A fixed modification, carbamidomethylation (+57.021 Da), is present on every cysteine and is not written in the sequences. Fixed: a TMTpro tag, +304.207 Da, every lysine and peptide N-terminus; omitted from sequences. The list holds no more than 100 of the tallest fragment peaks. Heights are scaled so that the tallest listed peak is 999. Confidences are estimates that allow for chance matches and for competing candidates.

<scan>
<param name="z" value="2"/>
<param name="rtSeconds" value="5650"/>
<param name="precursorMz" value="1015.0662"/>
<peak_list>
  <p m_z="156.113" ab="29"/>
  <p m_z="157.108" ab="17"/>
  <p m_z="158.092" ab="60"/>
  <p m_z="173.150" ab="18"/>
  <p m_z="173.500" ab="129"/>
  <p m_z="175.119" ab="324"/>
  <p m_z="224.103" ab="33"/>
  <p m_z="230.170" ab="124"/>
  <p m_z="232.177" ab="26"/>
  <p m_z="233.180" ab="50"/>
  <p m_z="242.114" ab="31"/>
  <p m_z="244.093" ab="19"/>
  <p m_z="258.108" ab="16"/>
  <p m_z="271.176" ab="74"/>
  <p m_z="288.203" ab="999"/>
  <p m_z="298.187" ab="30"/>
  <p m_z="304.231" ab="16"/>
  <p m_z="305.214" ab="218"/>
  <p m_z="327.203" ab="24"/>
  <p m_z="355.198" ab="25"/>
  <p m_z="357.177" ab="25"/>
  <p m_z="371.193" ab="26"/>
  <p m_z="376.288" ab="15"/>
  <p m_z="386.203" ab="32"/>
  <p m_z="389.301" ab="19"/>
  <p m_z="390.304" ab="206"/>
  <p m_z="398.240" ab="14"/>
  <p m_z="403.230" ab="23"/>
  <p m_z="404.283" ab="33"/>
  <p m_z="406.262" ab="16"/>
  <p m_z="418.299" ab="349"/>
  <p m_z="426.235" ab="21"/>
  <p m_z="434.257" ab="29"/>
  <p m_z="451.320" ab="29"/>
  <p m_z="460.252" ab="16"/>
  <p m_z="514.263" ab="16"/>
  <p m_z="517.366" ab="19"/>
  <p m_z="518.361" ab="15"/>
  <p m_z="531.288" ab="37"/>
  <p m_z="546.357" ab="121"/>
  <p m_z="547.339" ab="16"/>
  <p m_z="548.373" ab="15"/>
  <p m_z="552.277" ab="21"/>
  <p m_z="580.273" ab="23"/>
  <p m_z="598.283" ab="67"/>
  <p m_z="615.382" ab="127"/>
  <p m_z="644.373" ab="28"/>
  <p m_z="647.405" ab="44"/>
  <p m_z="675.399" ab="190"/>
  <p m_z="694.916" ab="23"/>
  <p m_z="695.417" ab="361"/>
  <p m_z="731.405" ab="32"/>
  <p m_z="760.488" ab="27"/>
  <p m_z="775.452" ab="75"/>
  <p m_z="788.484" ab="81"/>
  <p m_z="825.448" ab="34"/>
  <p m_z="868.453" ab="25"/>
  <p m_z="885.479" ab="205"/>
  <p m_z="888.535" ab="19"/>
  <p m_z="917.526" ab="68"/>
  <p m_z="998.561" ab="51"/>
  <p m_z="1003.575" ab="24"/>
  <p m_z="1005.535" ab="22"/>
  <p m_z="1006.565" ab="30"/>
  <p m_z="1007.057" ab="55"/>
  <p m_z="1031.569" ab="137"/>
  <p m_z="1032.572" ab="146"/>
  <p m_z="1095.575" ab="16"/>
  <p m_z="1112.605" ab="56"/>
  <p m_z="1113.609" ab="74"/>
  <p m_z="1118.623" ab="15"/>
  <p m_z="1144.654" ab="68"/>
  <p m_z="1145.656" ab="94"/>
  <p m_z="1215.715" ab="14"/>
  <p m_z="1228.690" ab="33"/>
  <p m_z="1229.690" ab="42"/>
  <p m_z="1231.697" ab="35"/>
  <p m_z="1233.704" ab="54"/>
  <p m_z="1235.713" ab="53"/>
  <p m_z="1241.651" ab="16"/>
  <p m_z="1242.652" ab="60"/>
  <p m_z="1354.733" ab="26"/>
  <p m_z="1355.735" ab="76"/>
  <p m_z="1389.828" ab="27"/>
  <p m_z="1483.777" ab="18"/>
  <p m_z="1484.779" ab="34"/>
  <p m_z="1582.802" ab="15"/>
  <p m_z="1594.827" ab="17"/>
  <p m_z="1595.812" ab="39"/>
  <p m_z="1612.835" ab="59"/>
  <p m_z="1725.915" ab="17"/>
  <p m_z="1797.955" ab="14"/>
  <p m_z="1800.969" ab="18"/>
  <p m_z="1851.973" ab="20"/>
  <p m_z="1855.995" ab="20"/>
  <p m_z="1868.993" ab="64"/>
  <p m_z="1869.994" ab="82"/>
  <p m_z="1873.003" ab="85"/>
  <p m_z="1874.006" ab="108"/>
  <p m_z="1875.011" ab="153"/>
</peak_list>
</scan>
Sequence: IQELENLPGSLAGDLR
Chance of being right: 0.99
Alternatives: nothing close
Modified residues: only the fixed ones
Formula: C82[13C]7H150N22[15N]2O29
Source protein: SWI/SNF-related matrix-associated actin-dependent regulator of chromatin subfamily A member 4 (Smarca4, Q8K1P7)
Location: 382-397
Observed mass: 2028.118 Da
Fragment matches:
mz,ion
157.108,y1-18
158.092,y1-17
175.119,y1
224.103,internal PGS-18
242.114,internal PGS
244.093,internal EN
258.108,internal QE
271.176,y2-17
288.203,y2
305.214,whole tag
355.198,internal LPGS
357.177,internal LEN
371.193,internal QEL
386.203,y3-17
390.304,a1
403.230,y3
418.299,b1
426.235,internal PGSLA
460.252,y4
514.263,y5-17
518.361,a2
531.288,y5
546.357,b2
644.373,y6
647.405,a3
675.399,b3
731.405,y7
760.488,a4
788.484,b4
868.453,y9-17
885.479,y9
917.526,b5
998.561,y10
1003.575,a6
1031.569,b6
1032.572,b6 isotope
1095.575,y11-17
1112.605,y11
1113.609,y11 isotope
1144.654,b7
1145.656,b7 isotope
1241.651,y12
1354.733,y13
1483.777,y14

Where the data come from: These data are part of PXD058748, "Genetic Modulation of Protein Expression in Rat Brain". Source species: Rattus norvegicus. The sample: material: whole brain. The protease used was trypsin. Instrument: Orbitrap Fusion; fragmentation: HCD.